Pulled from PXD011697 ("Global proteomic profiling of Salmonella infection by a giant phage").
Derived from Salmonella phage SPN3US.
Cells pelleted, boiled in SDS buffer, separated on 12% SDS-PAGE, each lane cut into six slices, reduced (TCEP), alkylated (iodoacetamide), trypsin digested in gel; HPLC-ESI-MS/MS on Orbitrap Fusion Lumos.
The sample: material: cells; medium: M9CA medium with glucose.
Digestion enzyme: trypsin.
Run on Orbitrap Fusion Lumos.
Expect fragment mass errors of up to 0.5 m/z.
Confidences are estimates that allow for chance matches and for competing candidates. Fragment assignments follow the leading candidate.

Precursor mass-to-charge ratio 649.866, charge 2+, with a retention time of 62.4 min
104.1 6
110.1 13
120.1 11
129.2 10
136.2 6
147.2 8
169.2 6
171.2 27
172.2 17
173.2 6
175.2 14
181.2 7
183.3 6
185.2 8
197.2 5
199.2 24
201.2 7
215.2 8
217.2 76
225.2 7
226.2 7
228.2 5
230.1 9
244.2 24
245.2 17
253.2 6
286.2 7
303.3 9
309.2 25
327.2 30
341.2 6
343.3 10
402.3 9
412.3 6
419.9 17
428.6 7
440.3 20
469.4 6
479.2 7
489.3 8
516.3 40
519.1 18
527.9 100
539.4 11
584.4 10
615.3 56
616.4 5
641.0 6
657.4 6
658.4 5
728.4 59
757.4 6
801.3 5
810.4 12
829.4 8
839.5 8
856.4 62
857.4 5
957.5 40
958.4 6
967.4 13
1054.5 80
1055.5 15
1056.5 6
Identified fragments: {"y9(2+)": 527.9, "y9": 1054.5, "a2": 217.2, "y7": 856.4, "y6": 728.4, "y5": 615.3, "y8": 957.5, "y4": 516.3, "y9 isotope": 1055.5, "y1": 175.2, "y10(2+)": 584.4, "y2": 303.3, "y3": 402.3, "y7-NH3": 839.5, "y2-NH3": 286.2, "y8(2+)": 479.2, "y8 isotope": 958.4, "parent-H2O(2+)": 641.0, "y7 isotope": 857.4, "y5 isotope": 616.4}
Candidate sequences:
  MLPTQLVNVQR	99%
Share of listed intensity explained: 56%
Bonds covered: 10 of 10
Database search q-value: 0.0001
Order taken from the database: none